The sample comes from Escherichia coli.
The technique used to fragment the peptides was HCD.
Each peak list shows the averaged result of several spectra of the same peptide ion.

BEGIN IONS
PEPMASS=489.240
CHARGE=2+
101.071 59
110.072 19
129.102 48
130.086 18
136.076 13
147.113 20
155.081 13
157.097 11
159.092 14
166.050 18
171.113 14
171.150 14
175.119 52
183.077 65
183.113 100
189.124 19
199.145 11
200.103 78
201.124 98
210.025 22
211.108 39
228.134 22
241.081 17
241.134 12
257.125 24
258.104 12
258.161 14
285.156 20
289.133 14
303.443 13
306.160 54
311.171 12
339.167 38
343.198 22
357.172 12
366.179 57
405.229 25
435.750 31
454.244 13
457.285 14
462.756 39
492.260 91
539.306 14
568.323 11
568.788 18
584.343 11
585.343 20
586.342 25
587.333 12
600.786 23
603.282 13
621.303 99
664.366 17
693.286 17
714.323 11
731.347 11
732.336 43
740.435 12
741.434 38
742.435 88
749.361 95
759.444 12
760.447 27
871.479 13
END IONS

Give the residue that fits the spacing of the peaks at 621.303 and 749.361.
A gap of 128.058 fits glutamine (Q), residue mass 128.059.

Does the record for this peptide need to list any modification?
No, nothing to report.

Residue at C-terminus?
R (arginine).

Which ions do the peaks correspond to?
  175.119 y1 +R
  306.160 y2 +M
  405.229 y3 +V
  492.260 y4 +S
  621.303 y5 +E
  749.361 y6 +Q
  289.133 y2-NH3
  731.347 y6-H2O
  732.336 y6-NH3
  366.179 y6-H2O²⁺
  211.108 b2-H2O
  339.167 b3-H2O
  201.124 a2
  357.172 internal VQE
  101.071 imm Q

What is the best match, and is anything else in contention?
EVQESVMR (secure, 99%)

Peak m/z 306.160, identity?
Ion y2 is the peak at m/z 306.160: the last 2 residues (MR), charge 1+.